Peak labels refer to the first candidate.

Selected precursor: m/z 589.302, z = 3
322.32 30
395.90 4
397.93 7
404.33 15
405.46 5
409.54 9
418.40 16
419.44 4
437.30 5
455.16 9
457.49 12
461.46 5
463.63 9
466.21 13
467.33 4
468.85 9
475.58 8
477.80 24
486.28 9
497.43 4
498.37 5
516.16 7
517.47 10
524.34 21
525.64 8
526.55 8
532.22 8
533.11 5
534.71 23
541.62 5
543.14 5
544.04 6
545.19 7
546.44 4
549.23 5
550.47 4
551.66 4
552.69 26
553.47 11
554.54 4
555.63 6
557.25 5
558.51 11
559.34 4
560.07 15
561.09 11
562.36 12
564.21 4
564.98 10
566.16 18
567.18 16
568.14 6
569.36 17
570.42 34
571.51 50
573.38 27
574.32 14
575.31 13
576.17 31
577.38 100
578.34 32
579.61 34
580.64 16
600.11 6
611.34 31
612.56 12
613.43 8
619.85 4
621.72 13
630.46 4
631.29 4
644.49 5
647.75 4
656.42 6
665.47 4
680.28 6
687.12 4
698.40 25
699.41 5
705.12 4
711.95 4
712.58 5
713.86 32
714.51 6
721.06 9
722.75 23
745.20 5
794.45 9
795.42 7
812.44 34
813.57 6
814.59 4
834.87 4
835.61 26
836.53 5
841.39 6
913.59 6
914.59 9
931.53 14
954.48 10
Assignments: 931.53 -> y8, 573.38 -> y10(2+), 835.61 -> b7, 418.40 -> b7(2+), 836.53 -> b7 13C
Best hit: IQQHNTILNSSSDFR[Label:13C(6)] (45%)
Precursor neutral mass: 1764.884 Da

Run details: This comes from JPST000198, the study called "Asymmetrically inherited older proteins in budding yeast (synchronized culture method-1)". The biological source of the sample is Saccharomyces cerevisiae. Recorded for this sample: material: mother cells; treatment: alpha-factor synchronization; time: one cell cycle after G1 release; fraction: fraction 15. Digestion of the proteins employed trypsin. The instrument was LTQ Orbitrap. The fragment scans are low resolution (about ±0.5 m/z).